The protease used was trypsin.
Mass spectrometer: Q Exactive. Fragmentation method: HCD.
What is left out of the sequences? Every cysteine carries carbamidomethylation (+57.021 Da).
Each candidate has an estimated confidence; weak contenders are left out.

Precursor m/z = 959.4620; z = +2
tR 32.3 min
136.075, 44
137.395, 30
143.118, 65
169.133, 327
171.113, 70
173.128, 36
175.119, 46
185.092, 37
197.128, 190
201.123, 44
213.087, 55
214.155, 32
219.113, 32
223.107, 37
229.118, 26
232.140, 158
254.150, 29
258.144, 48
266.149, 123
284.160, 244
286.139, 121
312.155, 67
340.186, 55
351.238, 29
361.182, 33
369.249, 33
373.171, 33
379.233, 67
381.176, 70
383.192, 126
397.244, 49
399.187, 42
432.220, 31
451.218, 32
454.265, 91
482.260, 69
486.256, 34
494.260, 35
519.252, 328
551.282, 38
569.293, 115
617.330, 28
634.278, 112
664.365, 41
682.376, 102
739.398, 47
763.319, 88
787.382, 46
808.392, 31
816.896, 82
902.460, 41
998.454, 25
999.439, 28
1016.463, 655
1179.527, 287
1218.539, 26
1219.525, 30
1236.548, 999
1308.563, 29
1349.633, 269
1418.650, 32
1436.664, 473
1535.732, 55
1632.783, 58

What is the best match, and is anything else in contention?
1. GLDPVSLGYGPVEDSAEGR | 99%

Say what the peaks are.
175.119 → y1
232.140 → y2
361.182 → y3
432.220 → y4
519.252 → y5
634.278 → y6
763.319 → y7
1016.463 → y10
1179.527 → y11
1236.548 → y12
1349.633 → y13
1436.664 → y14
1535.732 → y15
1632.783 → y16
816.896 → y16^2
171.113 → b2
286.139 → b3
383.192 → b4
482.260 → b5
569.293 → b6
682.376 → b7
739.398 → b8
902.460 → b9
998.454 → y10-H2O
999.439 → y10-NH3
1218.539 → y12-H2O
1219.525 → y12-NH3
1418.650 → y14-H2O
551.282 → b6-H2O
664.365 → b7-H2O
143.118 → a2
258.144 → a3
454.265 → a5
169.133 → int(PV-CO)
173.128 → int(SL-CO)
185.092 → int(DP-CO)
197.128 → int(PV)
201.123 → int(SL)
213.087 → int(DP)
229.118 → int(LD)
254.150 → int(GPV)
266.149 → int(PVS-H2O)
284.160 → int(PVS)
312.155 → int(DPV)
397.244 → int(PVSL)
399.187 → int(DPVS)
617.330 → int(PVSLGY)
136.075 → Y immonium

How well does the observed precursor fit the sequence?
From the calculated m/z, 959.4631, an error of -1.1 ppm follows.

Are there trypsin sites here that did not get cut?
None present.